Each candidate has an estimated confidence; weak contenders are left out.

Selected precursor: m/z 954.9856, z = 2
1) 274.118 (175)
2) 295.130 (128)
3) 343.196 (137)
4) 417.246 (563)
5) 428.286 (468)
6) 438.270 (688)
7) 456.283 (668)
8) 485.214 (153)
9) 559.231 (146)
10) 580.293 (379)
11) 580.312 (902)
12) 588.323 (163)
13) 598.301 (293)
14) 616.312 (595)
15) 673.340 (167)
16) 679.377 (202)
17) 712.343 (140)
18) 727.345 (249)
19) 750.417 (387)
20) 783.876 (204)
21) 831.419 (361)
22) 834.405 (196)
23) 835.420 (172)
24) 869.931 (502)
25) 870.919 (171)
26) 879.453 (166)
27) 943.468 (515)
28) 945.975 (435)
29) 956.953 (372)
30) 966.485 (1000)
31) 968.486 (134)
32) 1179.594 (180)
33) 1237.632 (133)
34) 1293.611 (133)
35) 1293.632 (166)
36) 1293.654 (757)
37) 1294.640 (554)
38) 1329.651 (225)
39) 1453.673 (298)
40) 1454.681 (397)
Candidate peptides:
- GLATLC[+57.0215]GGGGVSEAVYLER (prob. 0.99)
Elemental formula: C81H133N23O28S; Precursor mass error: +8.1 ppm; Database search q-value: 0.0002; From protein: 3-ketoacyl-CoA thiolase (NEF87_001581, A0ABY6HP46); Protein positions: 459-477; Organism: Candidatus Lokiarchaeum; Order not shown by the fragments: G1-L2, G9-V11, L17-R19
What each peak is:
1) 274.118 (175) n/a
2) 295.130 (128) n/a
3) 343.196 (137) b4
4) 417.246 (563) y3
5) 428.286 (468) a5
6) 438.270 (688) b5-H2O
7) 456.283 (668) b5
8) 485.214 (153) n/a
9) 559.231 (146) n/a
10) 580.293 (379) n/a
11) 580.312 (902) y4
12) 588.323 (163) n/a
13) 598.301 (293) b6-H2O
14) 616.312 (595) b6
15) 673.340 (167) b7
16) 679.377 (202) y5
17) 712.343 (140) b8-H2O
18) 727.345 (249) y14^2
19) 750.417 (387) y6
20) 783.876 (204) y15^2
21) 831.419 (361) n/a
22) 834.405 (196) y16^2
23) 835.420 (172) n/a
24) 869.931 (502) y17^2
25) 870.919 (171) n/a
26) 879.453 (166) y7
27) 943.468 (515) b11
28) 945.975 (435) parent-H2O^2
29) 956.953 (372) n/a
30) 966.485 (1000) y8
31) 968.486 (134) n/a
32) 1179.594 (180) y11
33) 1237.632 (133) n/a
34) 1293.611 (133) n/a
35) 1293.632 (166) n/a
36) 1293.654 (757) y13
37) 1294.640 (554) n/a
38) 1329.651 (225) b15
39) 1453.673 (298) y14
40) 1454.681 (397) y14+i

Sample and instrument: This one is from Candidatus Lokiarchaeum ossiferum. The sample: material: formaldehyde-crosslinked cell lysate; treatment: IgG beads (control); extract: immunoprecipitation, on-bead digest. Proteolytic enzyme: trypsin. The instrument in this experiment was timsTOF HT.